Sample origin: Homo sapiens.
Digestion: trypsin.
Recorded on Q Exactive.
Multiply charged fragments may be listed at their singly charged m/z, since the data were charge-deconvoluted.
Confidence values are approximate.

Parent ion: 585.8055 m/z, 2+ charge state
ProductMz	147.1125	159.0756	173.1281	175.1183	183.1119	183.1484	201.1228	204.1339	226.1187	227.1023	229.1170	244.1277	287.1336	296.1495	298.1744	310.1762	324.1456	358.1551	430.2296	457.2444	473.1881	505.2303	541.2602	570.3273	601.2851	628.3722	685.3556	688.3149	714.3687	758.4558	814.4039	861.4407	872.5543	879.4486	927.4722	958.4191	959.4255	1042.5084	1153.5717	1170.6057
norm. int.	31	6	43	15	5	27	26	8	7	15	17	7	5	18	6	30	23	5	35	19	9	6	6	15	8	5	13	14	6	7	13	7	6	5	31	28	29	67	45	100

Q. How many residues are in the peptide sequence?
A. Its length is 9 residues.

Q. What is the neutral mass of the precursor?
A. In daltons, 1169.596, from (m/z − 1.00728) × 2.

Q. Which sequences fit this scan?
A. KDLEDLFYK
Assignment confidence: 99%
Also possible: none

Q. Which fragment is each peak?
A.
147.11,y1
310.18,y2
457.24,y3
570.33,y4
685.36,y5
814.40,y6
927.47,y7
1042.51,y8
244.13,b2
601.29,b5
714.37,b6
861.44,b7
226.12,b2-H2O
227.10,b2-NH3
1170.61,p
473.19,DLED internal
505.23,EDLF internal

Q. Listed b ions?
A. b2, b5, b6 and b7.

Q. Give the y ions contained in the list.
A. y1, y2, y3, y4, y5, y6, y7 and y8.

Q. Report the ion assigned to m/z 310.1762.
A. Ion y2 is the peak at m/z 310.1762: the last 2 residues (YK), charge 1+.